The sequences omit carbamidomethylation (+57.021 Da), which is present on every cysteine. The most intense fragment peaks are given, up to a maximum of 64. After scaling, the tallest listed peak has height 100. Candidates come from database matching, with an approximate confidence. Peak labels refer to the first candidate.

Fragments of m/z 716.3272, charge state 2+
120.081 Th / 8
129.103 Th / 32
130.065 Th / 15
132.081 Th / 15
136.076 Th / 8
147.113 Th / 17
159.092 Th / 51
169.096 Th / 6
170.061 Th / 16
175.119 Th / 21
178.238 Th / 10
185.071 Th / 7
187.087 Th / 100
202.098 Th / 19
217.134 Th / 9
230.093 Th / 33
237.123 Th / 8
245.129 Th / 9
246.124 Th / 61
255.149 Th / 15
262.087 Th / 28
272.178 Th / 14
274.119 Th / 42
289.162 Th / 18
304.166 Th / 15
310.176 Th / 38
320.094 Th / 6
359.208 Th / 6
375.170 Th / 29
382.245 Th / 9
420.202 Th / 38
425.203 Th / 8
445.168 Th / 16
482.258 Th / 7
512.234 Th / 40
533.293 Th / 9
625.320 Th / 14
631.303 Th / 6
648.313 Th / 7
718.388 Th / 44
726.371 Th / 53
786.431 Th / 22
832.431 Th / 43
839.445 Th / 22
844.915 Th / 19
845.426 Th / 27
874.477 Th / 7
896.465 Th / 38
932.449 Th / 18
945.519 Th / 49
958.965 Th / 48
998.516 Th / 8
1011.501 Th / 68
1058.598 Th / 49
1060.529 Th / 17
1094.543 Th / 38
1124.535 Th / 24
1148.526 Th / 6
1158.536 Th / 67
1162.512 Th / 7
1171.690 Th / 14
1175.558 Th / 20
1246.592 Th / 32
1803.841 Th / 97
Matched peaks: 147.113: y1 +K, 310.176: y2 +Y, 425.203: y3 +D, 512.234: y4 +S, 625.320: y5 +L, 726.371: y6 +T, 839.445: y7 +L, 896.465: y8 +G, 1011.501: y9 +D, 1158.536: y10 +M[Oxidation], 274.119: b2 +SW, 129.103: y1-H2O, 1094.543: y10-CH4SO, 246.124: a2, 320.094: internal M[Oxidation]DG, 136.076: Y immonium, 159.092: W immonium
Candidate: SWM[Oxidation]DGLTLSDYK - 99%
Mass error: +0.7 ppm | Bond coverage: 10 of 11 | From protein: 26S proteasome non-ATPase regulatory subunit 14 (LOC118281829, A0A2H1VXS1) | Measured neutral mass: 1430.640 Da | Order not fixed by the main ion series: S1-W2

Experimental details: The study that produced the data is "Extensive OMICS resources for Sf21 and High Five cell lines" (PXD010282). The study covers Spodoptera frugiperda and Trichoplusia ni. Conditions of this sample: strain: High Five; material: cells; extract: tryptic peptides, high pH reversed-phase prefractionated; method: MaxQuant Andromeda peak list, HCD FTMS. Proteolysis was carried out with trypsin. The software merged each recognised isotope cluster into one peak at charge 1.